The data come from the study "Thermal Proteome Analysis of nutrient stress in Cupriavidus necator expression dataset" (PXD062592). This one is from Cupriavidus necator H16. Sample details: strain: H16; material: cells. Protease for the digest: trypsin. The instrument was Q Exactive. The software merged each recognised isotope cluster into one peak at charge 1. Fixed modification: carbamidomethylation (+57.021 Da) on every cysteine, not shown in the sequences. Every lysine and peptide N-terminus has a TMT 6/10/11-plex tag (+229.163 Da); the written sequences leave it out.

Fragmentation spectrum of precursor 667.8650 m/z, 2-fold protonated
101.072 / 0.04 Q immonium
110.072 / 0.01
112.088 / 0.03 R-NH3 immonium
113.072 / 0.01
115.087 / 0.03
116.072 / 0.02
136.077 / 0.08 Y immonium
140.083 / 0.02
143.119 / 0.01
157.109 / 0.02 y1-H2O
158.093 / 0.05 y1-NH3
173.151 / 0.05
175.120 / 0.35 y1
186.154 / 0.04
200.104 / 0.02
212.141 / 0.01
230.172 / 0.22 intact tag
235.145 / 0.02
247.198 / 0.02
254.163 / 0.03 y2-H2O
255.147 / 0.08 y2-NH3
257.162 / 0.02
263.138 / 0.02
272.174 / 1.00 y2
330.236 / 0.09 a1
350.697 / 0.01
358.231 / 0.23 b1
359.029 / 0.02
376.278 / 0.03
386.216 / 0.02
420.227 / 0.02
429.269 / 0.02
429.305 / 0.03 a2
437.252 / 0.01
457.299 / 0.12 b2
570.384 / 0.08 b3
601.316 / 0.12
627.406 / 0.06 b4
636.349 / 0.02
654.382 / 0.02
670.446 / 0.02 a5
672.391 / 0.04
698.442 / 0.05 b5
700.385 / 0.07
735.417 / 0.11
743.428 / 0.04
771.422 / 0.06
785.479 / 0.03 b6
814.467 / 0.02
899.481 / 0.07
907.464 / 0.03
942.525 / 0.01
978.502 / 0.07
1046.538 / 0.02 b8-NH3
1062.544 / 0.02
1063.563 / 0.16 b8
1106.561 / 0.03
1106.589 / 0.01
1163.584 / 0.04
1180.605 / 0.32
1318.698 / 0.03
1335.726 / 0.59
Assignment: QVLGASYDPR - confident, 99%
PTMs: only the fixed ones
Calculated monoisotopic mass: 1333.7193 Da
Matched intensity: 56%
Cleavages seen: 8 of 9
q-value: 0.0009
Observed mass: 1333.715 Da
Order taken from the database: Y7-D8